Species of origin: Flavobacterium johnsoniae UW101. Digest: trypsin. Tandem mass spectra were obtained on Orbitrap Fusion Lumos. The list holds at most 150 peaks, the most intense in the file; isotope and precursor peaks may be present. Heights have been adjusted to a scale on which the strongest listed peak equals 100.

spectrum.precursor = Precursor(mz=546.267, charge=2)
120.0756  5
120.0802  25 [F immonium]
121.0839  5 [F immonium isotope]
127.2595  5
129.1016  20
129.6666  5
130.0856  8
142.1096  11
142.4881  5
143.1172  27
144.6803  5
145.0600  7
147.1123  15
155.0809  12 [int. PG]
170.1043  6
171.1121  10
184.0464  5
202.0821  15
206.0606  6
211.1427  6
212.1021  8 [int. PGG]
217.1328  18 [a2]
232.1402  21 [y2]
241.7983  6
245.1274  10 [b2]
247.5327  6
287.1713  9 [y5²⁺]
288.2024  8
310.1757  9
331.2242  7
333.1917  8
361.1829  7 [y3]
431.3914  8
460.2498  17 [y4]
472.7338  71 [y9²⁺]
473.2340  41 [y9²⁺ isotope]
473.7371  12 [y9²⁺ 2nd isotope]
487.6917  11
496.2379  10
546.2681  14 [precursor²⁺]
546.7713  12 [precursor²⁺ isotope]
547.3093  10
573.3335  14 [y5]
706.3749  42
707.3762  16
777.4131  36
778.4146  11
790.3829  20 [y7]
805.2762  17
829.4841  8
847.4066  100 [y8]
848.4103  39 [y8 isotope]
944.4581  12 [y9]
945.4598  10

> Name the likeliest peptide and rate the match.
FPGGC(cam)IVEGR - 99%
Likely also present: SGGLAPLGEYK (2+), giving b2 145.06, y1 147.11, b3 202.08, y2 310.18, y4 496.24, y6 706.37, y7 777.41, b10 945.46